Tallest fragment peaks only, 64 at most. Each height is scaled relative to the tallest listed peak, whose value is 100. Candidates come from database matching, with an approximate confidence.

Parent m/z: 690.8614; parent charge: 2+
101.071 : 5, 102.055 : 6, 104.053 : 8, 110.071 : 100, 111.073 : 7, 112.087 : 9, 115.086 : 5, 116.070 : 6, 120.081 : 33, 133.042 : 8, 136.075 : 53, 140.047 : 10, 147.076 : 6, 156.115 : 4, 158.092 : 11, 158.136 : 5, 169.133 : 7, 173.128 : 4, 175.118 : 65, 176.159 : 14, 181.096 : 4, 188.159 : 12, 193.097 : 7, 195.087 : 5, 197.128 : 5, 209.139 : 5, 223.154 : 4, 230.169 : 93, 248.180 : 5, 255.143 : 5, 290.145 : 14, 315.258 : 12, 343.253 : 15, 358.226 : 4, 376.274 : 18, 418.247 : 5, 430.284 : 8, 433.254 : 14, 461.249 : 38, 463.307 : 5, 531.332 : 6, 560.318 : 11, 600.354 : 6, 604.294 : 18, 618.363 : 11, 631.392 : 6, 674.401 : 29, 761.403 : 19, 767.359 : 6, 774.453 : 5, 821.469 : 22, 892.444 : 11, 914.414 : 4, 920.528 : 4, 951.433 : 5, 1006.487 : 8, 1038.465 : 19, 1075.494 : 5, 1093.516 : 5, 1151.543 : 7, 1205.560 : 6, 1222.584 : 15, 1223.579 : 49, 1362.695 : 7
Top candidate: (tmt)-LSMEAMNSIR, firm
Calculated monoisotopic mass: 1379.7104 Da
Precursor error: -1.6 ppm
Matched intensity: 31%
Bonds covered: 7 of 9
Taxon: Nematostella vectensis
Precursor neutral mass: 1379.708 Da
Interpreted peaks:
101.071 : 5 (?), 102.055 : 6 (E immonium), 104.053 : 8 (M immonium), 110.071 : 100 (?), 111.073 : 7 (?), 112.087 : 9 (R-NH3 immonium), 115.086 : 5 (?), 116.070 : 6 (?), 120.081 : 33 (?), 133.042 : 8 (?), 136.075 : 53 (?), 140.047 : 10 (?), 147.076 : 6 (?), 156.115 : 4 (?), 158.092 : 11 (y1-NH3+), 158.136 : 5 (?), 169.133 : 7 (?), 173.128 : 4 (?), 175.118 : 65 (y1+), 176.159 : 14 (?), 181.096 : 4 (?), 188.159 : 12 (?), 193.097 : 7 (?), 195.087 : 5 (?), 197.128 : 5 (?), 209.139 : 5 (?), 223.154 : 4 (?), 230.169 : 93 (whole tag), 248.180 : 5 (?), 255.143 : 5 (?), 290.145 : 14 (?), 315.258 : 12 (a1+), 343.253 : 15 (b1+), 358.226 : 4 (?), 376.274 : 18 (?), 418.247 : 5 (?), 430.284 : 8 (b2+), 433.254 : 14 (?), 461.249 : 38 (?), 463.307 : 5 (?), 531.332 : 6 (?), 560.318 : 11 (?), 600.354 : 6 (?), 604.294 : 18 (?), 618.363 : 11 (?), 631.392 : 6 (?), 674.401 : 29 (?), 761.403 : 19 (b5+), 767.359 : 6 (?), 774.453 : 5 (?), 821.469 : 22 (?), 892.444 : 11 (b6+), 914.414 : 4 (?), 920.528 : 4 (?), 951.433 : 5 (y8+), 1006.487 : 8 (b7+), 1038.465 : 19 (y9+), 1075.494 : 5 (?), 1093.516 : 5 (b8+), 1151.543 : 7 (?), 1205.560 : 6 (?), 1222.584 : 15 (?), 1223.579 : 49 (?), 1362.695 : 7 (?)

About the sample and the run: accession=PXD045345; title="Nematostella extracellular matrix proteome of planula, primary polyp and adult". Source species: Nematostella vectensis. Recorded for this sample: material: decellularized mesoglea (extracellular matrix). The digestion used trypsin. Measured on Q Exactive.